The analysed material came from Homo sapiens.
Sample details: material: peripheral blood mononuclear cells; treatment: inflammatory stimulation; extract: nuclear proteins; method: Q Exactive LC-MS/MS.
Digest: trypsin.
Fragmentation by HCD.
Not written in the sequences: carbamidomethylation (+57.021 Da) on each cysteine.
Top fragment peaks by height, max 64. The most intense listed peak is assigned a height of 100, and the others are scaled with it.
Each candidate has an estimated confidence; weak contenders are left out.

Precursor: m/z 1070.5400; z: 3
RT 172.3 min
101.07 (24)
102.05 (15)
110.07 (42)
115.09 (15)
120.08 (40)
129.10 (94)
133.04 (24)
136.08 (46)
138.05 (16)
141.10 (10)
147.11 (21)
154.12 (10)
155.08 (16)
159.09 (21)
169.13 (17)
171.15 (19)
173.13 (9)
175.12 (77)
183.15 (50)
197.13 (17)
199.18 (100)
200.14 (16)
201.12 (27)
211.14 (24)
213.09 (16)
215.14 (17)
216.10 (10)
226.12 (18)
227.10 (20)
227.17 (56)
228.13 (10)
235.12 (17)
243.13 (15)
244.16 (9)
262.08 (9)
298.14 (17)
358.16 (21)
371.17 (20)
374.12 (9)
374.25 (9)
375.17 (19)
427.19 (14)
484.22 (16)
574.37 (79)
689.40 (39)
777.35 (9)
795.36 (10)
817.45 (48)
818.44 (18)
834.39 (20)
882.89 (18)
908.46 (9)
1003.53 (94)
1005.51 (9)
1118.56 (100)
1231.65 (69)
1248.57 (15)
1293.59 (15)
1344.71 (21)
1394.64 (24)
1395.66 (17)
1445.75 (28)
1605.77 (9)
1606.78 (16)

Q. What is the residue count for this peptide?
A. Length: 27 residues.

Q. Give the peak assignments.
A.
  101.07 imm(Q)
  102.05 imm(E)
  110.07 imm(H)
  133.04 imm(C(cam))
  159.09 imm(W)
  173.13 internal SL-28
  175.12 y(1)
  183.15 internal PL-28
  197.13 internal TL-18
  199.18 a(2)
  200.14 internal AK
  201.12 internal SL
  211.14 internal PL
  215.14 internal TL
  227.10 internal EP
  227.17 b(2)
  235.12 internal PH
  243.13 internal LE
  262.08 internal CT
  358.16 internal LED
  371.17 internal PLC
  374.12 internal EDE
  374.25 y(3)
  375.17 internal LCT
  574.37 y(5)
  689.40 y(6)
  817.45 y(7)
  834.39 b(7)
  908.46 y(15)^2
  1003.53 y(8)
  1118.56 y(9)
  1231.65 y(10)
  1293.59 b(11)
  1344.71 y(11)
  1394.64 b(12)
  1445.75 y(12)

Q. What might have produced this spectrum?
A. ILEDEPHSKDETPLCTLLDWQDSLAKR
P(correct): 0.90